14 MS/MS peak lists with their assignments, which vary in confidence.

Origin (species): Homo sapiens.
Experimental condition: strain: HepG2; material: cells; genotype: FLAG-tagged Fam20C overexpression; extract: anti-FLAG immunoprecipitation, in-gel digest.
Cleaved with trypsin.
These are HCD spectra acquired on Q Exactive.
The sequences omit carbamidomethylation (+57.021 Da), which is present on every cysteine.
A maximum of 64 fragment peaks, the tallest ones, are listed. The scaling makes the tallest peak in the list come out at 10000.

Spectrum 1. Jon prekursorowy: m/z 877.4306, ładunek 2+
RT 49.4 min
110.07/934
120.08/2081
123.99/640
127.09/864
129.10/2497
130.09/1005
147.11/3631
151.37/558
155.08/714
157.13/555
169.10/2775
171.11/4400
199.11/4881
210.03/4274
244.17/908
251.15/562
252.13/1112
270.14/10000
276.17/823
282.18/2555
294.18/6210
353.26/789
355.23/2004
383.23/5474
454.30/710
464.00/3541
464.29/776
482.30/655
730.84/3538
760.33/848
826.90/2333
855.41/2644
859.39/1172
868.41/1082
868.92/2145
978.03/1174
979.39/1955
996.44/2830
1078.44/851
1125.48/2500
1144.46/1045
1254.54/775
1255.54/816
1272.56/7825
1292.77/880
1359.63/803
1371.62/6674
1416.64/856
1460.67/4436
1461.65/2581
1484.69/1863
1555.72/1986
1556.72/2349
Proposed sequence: TPALVFEHVNNTDFK with a sodium ion in place of a proton (+21.982 Da); the site is not settled
Confidence: 0.90
Other possibilities: none close
Explained peaks: {"110.07": "Imm-H", "120.08": "Imm-F", "129.10": "y(1)-H2O", "130.09": "y(1)-NH3", "147.11": "y(1)", "169.10": "internal-PA", "171.11": "a(2)", "199.11": "b(2)", "252.13": "b(3)-H2O", "270.14": "b(3)", "276.17": "y(2)-H2O", "282.18": "internal-PAL", "294.18": "y(2)", "355.23": "a(4)", "383.23": "b(4)", "454.30": "a(5)", "464.29": "b(5)-H2O", "482.30": "b(5)", "730.84": "b(13)^2+", "760.33": "y(6)", "826.90": "y(14)^2+", "859.39": "y(7)", "868.41": "p-H2O^2+", "868.92": "p-NH3^2+", "996.44": "y(8)", "1125.48": "y(9)", "1254.54": "y(10)-H2O", "1255.54": "y(10)-NH3", "1272.56": "y(10)", "1371.62": "y(11)", "1460.67": "b(13)", "1484.69": "y(12)"}

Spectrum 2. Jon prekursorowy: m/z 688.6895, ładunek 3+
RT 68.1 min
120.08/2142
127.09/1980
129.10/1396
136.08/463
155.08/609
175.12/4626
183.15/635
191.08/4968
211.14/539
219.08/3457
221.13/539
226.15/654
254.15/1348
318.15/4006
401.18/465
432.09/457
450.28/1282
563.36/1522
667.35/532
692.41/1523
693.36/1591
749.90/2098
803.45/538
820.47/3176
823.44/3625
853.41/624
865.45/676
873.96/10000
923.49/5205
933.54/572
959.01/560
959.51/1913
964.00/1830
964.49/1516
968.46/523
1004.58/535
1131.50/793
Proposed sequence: unassigned

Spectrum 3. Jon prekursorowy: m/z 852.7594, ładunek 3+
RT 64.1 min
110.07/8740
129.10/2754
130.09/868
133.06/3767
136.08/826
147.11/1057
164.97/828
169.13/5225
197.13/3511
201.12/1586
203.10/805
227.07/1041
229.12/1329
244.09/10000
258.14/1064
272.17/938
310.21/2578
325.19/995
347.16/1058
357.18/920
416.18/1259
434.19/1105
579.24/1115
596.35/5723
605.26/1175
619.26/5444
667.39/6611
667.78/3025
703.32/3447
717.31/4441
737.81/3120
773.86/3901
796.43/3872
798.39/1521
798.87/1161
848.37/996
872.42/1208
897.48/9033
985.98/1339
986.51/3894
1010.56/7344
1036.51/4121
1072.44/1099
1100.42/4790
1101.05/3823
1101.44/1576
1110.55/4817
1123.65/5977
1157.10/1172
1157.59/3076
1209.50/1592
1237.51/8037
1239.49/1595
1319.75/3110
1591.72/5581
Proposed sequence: DQLQTFSEEHPVLLTEAPLNPR + a sodium ion in place of a proton (+21.982 Da) (site open)
Confidence: 0.90
Other possibilities: none close
Explained peaks: {"110.07": "Imm-H", "169.13": "internal-PV-CO", "197.13": "internal-PV", "227.07": "b(2)-NH3", "244.09": "b(2)", "272.17": "y(2)", "310.21": "internal-PVL", "325.19": "internal-PLN", "357.18": "b(3)", "596.35": "y(5)", "619.26": "b(10)^2+", "667.39": "y(6)", "667.78": "b(11)^2+", "717.31": "b(12)^2+", "773.86": "b(13)^2+", "796.43": "y(7)", "872.42": "b(15)-NH3^2+", "897.48": "y(8)", "985.98": "y(17)^2+", "1010.56": "y(9)", "1036.51": "y(18)^2+", "1123.65": "y(10)", "1157.10": "y(20)^2+", "1237.51": "b(10)", "1319.75": "y(12)"}

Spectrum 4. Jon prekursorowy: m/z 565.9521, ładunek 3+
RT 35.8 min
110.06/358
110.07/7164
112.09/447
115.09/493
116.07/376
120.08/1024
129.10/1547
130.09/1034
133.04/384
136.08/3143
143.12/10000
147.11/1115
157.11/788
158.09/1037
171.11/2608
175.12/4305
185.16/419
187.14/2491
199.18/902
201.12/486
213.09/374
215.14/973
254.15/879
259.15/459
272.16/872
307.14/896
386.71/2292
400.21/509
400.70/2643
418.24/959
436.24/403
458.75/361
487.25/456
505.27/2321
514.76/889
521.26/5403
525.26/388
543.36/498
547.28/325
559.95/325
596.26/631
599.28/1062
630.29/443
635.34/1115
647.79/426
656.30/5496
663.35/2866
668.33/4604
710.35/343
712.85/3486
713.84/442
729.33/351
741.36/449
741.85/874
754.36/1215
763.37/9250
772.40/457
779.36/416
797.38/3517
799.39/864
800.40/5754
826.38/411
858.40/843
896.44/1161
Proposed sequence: unidentified

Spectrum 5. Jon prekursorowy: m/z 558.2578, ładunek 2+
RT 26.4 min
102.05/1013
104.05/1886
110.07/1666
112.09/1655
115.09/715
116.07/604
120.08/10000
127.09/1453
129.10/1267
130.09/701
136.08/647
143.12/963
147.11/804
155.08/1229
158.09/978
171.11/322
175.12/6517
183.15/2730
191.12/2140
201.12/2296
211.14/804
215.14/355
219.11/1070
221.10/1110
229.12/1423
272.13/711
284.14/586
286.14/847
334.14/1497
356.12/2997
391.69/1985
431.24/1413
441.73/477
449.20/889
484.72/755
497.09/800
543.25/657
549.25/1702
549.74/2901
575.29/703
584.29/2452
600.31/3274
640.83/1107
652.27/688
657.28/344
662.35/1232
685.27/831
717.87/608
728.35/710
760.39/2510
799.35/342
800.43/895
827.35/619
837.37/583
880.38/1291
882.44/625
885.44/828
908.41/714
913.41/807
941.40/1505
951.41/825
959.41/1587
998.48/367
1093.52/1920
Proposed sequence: FADLSEAANR with a sodium ion in place of a proton (+21.982 Da); the site is not settled
Confidence: 0.90
Other possibilities: none close
Explained peaks: {"102.05": "Imm-E", "112.09": "Imm-R-NH3", "120.08": "Imm-F", "158.09": "y(1)-NH3", "175.12": "y(1)", "191.12": "a(2)", "201.12": "internal-LS", "219.11": "b(2)", "272.13": "y(2)-NH3", "356.12": "b(3)", "431.24": "y(4)", "449.20": "y(8)^2+", "484.72": "y(9)^2+", "543.25": "y(5)-NH3", "549.25": "p-H2O^2+", "549.74": "p-NH3^2+", "657.28": "a(6)", "685.27": "b(6)", "760.39": "y(7)", "827.35": "b(8)", "880.38": "y(8)-NH3", "941.40": "b(9)", "951.41": "y(9)-NH3"}

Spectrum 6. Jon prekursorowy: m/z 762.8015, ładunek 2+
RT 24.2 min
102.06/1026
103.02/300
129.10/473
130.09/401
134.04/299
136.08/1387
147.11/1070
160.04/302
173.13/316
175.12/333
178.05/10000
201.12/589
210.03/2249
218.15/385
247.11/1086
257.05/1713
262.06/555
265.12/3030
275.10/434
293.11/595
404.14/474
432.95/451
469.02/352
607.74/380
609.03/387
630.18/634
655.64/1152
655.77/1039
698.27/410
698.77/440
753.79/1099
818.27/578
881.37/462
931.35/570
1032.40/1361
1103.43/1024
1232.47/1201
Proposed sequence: EYEATLEECCAK and a sodium ion in place of a proton (+21.982 Da), position not fixed by the fragments
Confidence: 0.90
Other possibilities: none close
Explained peaks: {"102.06": "a(1)", "129.10": "y(1)-H2O", "130.09": "y(1)-NH3", "136.08": "Imm-Y", "147.11": "y(1)", "201.12": "y(2)-NH3", "218.15": "y(2)", "265.12": "a(2)", "275.10": "b(2)-H2O", "293.11": "b(2)", "404.14": "b(3)-H2O", "607.74": "y(10)-H2O^2+", "698.27": "y(11)^2+", "698.77": "y(11)^2+ iso1", "753.79": "p-H2O^2+", "818.27": "y(6)", "931.35": "y(7)", "1032.40": "y(8)", "1103.43": "y(9)", "1232.47": "y(10)"}

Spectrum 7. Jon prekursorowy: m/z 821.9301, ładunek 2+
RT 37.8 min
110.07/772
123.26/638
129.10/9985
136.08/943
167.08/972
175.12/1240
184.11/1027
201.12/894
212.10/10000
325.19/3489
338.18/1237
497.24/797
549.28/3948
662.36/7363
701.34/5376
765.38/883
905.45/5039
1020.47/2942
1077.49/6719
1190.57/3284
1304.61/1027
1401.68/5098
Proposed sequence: LKPNLGN(+0.98)GADLPNYR
Confidence: 0.99
Other possibilities: none close
Explained peaks: {"136.08": "Imm-Y", "175.12": "y(1)", "184.11": "internal-PN-CO", "212.10": "internal-PN", "325.19": "internal-PNL", "338.18": "y(2)", "497.24": "internal-PNLGN(+0.98)", "549.28": "y(4)", "662.36": "y(5)", "701.34": "y(13)^2+", "765.38": "y(14)^2+", "905.45": "y(8)", "1020.47": "y(9)", "1077.49": "y(10)", "1190.57": "y(11)", "1304.61": "y(12)", "1401.68": "y(13)"}

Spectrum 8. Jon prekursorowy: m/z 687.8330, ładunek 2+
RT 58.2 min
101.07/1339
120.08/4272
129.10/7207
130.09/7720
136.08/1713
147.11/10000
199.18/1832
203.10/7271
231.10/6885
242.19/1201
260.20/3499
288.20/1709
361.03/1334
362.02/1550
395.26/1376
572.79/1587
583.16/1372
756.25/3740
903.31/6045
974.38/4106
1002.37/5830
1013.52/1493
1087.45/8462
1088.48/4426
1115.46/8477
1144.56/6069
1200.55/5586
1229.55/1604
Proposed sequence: TEMENEFVLIK with a sodium ion in place of a proton (+21.982 Da); the site is not settled
Confidence: 0.90
Other possibilities: none close
Explained peaks: {"120.08": "Imm-F", "129.10": "y(1)-H2O", "130.09": "y(1)-NH3", "147.11": "y(1)", "203.10": "a(2)", "231.10": "b(2)", "242.19": "y(2)-H2O", "260.20": "y(2)", "572.79": "y(9)^2+", "756.25": "b(6)", "903.31": "b(7)", "974.38": "a(8)", "1002.37": "b(8)", "1013.52": "y(8)", "1115.46": "b(9)", "1144.56": "y(9)"}

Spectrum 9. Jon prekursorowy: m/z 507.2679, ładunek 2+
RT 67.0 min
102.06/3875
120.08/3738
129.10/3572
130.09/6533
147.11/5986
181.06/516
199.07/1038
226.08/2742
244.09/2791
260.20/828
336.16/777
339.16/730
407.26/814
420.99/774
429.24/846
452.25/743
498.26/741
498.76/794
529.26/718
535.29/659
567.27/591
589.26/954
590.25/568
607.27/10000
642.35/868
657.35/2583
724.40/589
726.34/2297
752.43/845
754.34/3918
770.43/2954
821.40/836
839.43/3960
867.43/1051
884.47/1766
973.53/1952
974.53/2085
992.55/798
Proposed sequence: ENLLDFIK plus a sodium ion in place of a proton (+21.982 Da), site not determined
Confidence: 0.90
Other possibilities: none close
Explained peaks: {"102.06": "a(1)", "120.08": "Imm-F", "129.10": "y(1)-H2O", "130.09": "y(1)-NH3", "147.11": "y(1)", "226.08": "b(2)-H2O", "244.09": "b(2)", "260.20": "y(2)", "339.16": "b(3)-H2O", "407.26": "y(3)", "452.25": "b(4)-H2O", "498.26": "p-H2O^2+", "498.76": "p-NH3^2+", "589.26": "b(5)-H2O", "590.25": "b(5)-NH3", "607.27": "b(5)", "657.35": "y(5)", "726.34": "a(6)", "752.43": "y(6)-H2O", "754.34": "b(6)", "770.43": "y(6)", "839.43": "a(7)", "867.43": "b(7)", "884.47": "y(7)"}

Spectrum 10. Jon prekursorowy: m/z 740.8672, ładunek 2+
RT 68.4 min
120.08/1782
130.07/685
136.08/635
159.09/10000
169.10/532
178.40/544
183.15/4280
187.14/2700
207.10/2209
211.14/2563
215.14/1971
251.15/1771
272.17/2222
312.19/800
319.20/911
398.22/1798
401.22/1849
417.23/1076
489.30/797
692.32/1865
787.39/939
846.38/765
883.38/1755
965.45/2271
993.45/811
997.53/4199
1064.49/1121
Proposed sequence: LHFFM(+15.99)PGFAPLTS
Confidence: 0.90
Other possibilities: LHFFMP(+15.99)GFAPLTS (0.10)
Localization is not certain.
Explained peaks for the first candidate: {"120.08": "Imm-F", "207.10": "y(2)", "251.15": "b(2)", "312.19": "internal-PLT", "398.22": "b(3)", "417.23": "y(4)", "692.32": "b(5)", "846.38": "b(7)", "993.45": "b(8)", "1064.49": "b(9)"}

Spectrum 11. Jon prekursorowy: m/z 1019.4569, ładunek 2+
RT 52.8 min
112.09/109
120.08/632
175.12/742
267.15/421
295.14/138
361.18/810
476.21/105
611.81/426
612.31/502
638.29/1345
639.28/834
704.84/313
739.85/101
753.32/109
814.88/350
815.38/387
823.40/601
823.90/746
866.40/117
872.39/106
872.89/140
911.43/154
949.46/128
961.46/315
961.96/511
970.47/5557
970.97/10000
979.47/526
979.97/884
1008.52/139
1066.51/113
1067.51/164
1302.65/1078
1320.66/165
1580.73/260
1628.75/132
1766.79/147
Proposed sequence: FFPAS(+79.97)ADRTVIDYNGER
Confidence: 0.95
Other possibilities: none close
Explained peaks: {"112.09": "Imm-R-NH3", "120.08": "Imm-F", "175.12": "y(1)", "267.15": "a(2)", "295.14": "b(2)", "361.18": "y(3)", "611.81": "y(10)^2+", "612.31": "y(10)^2+ iso1", "638.29": "y(5)", "704.84": "y(12)^2+", "753.32": "y(6)", "823.40": "y(15)-H3PO4^2+", "823.90": "y(15)-H3PO4^2+ iso1", "866.40": "y(7)", "872.39": "y(15)^2+", "872.89": "y(15)^2+ iso1", "970.47": "p-H3PO4^2+", "970.97": "p-H3PO4^2+ iso1", "1066.51": "y(9)", "1302.65": "b(12)-H3PO4"}

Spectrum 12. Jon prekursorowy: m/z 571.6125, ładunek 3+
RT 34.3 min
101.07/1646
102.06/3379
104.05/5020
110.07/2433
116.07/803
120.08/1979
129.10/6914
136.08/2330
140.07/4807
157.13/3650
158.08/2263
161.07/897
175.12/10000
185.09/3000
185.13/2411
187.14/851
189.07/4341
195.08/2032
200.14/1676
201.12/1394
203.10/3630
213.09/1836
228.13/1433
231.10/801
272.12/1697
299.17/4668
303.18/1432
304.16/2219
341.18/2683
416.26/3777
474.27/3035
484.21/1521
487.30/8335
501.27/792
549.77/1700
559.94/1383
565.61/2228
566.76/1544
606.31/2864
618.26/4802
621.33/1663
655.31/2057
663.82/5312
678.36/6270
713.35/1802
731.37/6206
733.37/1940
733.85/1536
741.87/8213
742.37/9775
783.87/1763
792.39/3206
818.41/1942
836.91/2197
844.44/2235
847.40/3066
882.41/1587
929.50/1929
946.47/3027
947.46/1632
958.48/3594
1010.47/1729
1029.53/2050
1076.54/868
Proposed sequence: ETGVDLTKDNMALQR plus a sodium ion in place of a proton (+21.982 Da), site not determined
Confidence: 0.90
Other possibilities: none close
Explained peaks: {"101.07": "Imm-Q", "102.06": "a(1)", "104.05": "Imm-M", "175.12": "y(1)", "203.10": "a(2)", "213.09": "b(2)-H2O", "231.10": "b(2)", "272.12": "internal-GVD", "303.18": "y(2)", "416.26": "y(3)", "484.21": "b(5)-H2O", "487.30": "y(4)", "549.77": "y(9)^2+", "565.61": "p-H2O^3+", "606.31": "y(10)^2+", "655.31": "y(11)-NH3^2+", "663.82": "y(11)^2+", "713.35": "y(12)^2+", "741.87": "y(13)^2+", "742.37": "y(13)^2+ iso1", "783.87": "y(14)-NH3^2+", "792.39": "y(14)^2+", "844.44": "b(8)"}

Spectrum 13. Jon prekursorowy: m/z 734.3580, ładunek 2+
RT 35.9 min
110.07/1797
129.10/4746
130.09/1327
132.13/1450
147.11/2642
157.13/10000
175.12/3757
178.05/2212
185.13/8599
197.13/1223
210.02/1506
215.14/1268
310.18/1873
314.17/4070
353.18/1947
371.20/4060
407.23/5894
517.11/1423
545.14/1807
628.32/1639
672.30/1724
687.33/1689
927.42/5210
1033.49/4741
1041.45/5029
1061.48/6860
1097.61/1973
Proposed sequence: AIEINPDSAQPYK + a sodium ion in place of a proton (+21.982 Da) (site open)
Confidence: 0.90
Other possibilities: none close
Explained peaks: {"129.10": "y(1)-H2O", "130.09": "y(1)-NH3", "147.11": "y(1)", "157.13": "a(2)", "185.13": "b(2)", "310.18": "y(2)", "314.17": "b(3)", "407.23": "y(3)", "927.42": "y(8)", "1033.49": "a(10)", "1041.45": "y(9)", "1061.48": "b(10)"}

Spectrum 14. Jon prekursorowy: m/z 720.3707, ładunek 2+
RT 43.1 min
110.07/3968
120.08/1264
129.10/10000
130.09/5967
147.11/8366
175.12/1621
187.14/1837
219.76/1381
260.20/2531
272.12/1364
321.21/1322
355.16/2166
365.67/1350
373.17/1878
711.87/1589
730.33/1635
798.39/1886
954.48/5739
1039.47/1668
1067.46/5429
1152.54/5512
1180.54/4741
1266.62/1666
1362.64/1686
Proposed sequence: GDVTITNDGATILK plus a sodium ion in place of a proton (+21.982 Da), site not determined
Confidence: 0.40
Other possibilities: none close
Explained peaks: {"129.10": "y(1)-H2O", "130.09": "y(1)-NH3", "147.11": "y(1)", "260.20": "y(2)", "272.12": "b(3)", "355.16": "b(4)-H2O", "373.17": "b(4)", "954.48": "y(9)", "1039.47": "a(11)", "1067.46": "b(11)", "1152.54": "a(12)", "1180.54": "b(12)"}